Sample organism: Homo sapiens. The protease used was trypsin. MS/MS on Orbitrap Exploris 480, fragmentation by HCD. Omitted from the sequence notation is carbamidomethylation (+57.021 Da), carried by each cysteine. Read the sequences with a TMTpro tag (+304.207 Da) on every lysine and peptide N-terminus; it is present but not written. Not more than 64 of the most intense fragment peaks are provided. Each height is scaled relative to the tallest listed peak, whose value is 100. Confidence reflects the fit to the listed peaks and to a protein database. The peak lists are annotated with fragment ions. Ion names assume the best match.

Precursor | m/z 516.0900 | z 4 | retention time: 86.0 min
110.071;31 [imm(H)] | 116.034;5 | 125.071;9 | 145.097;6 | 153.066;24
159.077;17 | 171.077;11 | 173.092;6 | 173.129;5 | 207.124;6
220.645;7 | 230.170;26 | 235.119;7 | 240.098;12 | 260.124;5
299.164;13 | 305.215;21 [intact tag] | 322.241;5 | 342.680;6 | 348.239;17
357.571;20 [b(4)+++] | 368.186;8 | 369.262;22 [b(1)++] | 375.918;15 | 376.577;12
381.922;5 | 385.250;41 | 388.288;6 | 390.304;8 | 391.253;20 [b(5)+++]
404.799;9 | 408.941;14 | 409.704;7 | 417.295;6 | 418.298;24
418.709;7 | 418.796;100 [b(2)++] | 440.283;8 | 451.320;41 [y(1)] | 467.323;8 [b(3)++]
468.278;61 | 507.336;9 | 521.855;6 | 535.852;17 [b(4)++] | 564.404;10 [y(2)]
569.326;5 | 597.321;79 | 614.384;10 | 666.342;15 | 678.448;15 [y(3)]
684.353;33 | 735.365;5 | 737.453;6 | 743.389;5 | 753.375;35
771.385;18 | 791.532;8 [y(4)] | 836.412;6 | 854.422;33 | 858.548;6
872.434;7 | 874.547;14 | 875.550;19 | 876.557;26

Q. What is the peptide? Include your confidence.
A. KVPHTVLNLK
Estimated probability: 99%

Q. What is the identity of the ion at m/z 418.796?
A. You are looking at b(2)++ at m/z 418.796, which corresponds to the first 2 residues (KV), charge 2+.

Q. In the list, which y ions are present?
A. y1, y2, y3 and y4.